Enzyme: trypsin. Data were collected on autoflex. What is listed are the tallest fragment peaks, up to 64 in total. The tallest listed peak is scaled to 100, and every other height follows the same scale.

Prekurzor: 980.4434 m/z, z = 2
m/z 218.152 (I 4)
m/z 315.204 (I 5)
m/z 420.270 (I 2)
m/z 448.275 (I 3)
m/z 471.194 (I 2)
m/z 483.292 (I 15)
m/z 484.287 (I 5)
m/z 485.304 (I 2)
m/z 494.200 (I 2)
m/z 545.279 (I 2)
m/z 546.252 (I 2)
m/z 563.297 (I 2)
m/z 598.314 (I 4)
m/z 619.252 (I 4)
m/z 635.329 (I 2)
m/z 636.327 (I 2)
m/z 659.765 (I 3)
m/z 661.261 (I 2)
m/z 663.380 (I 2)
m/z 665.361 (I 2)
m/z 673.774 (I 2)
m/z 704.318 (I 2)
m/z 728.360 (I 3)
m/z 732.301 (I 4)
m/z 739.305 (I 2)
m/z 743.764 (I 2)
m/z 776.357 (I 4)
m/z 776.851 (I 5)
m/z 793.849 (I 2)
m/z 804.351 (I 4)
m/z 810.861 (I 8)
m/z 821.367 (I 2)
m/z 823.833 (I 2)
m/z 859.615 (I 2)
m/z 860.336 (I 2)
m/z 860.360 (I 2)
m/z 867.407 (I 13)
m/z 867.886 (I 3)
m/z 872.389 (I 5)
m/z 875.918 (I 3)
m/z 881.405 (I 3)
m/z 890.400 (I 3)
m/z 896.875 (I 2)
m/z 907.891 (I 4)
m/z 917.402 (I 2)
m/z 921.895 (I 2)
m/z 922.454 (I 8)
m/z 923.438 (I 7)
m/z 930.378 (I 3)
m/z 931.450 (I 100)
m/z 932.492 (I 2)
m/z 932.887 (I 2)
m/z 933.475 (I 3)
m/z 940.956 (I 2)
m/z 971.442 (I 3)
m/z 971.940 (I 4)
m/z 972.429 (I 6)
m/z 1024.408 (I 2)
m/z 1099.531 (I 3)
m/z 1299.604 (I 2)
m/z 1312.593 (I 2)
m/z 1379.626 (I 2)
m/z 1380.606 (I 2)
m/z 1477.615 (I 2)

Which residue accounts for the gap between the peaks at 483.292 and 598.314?
The match is aspartate (D): gap 115.022, residue mass 115.027.

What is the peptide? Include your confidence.
KLS[Phospho]HDAESEREDPAPAK
Assignment confidence: 99%

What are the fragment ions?
931.450 (parent-H3PO4²⁺), 483.292 (y5), 867.407 (y16-H3PO4²⁺), 810.861 (y15-H3PO4²⁺), 315.204 (y3), 776.357 (y14²⁺), 971.940 (parent-NH3²⁺), 598.314 (y6), 732.301 (b6), 218.152 (y2), 907.891 (y16-NH3²⁺), 448.275 (b4-H3PO4), 1099.531 (y10), 930.378 (b8-H2O), 971.442 (parent-H2O²⁺), 661.261 (b5), 1379.626 (b12-H3PO4), 546.252 (b4), 563.297 (b5-H3PO4), 704.318 (a6), 739.305 (b12²⁺), 1299.604 (y12), 1477.615 (b12)

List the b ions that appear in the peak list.
b4, b5, b6 and b12.

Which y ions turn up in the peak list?
y2, y3, y5, y6, y10, y12 and y14.

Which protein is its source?
Ras-responsive element-binding protein 1 (RREB1, Q92766), residues 173 to 189.

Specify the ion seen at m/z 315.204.
The peak at m/z 315.204 is assigned to y3, which represents the last 3 residues (PAK), charge 1+.